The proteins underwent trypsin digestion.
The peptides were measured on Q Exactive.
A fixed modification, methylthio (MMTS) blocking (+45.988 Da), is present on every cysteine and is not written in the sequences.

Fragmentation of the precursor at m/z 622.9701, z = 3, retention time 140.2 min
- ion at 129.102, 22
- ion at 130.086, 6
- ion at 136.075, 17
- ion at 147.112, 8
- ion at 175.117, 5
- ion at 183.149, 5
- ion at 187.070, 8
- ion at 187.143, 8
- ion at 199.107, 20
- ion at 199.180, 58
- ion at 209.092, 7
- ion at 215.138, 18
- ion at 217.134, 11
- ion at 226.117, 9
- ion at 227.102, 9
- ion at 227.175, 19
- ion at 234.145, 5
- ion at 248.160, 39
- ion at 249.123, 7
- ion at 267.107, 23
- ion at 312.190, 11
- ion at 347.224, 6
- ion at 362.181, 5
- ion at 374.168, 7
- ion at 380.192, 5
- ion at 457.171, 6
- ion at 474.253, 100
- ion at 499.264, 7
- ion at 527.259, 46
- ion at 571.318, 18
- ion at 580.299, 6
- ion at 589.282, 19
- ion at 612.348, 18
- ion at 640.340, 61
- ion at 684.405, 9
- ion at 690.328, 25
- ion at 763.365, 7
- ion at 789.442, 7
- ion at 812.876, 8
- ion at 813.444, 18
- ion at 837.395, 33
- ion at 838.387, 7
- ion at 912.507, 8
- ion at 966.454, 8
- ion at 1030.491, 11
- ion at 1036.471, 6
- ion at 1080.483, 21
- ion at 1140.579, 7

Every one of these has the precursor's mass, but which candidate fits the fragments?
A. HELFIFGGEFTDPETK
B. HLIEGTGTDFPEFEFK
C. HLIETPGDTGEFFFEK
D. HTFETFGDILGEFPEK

A fits best. Matched fragment ions of the b and y series: 12 for A, 1 for B, 1 for C and 1 for D.

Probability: 99%
Fragment ions:
147.112,y1
248.160,y2
474.253,y4
589.282,y5
690.328,y6
837.395,y7
1080.483,y10
267.107,b2
380.192,b3
527.259,b4
640.340,b5
1030.491,b9
129.102,y1-18
130.086,y1-17
362.181,b3-18
499.264,a4
612.348,a5
187.070,internal GE
199.107,internal PE-28
209.092,internal PE-18
227.102,internal PE
249.123,internal FT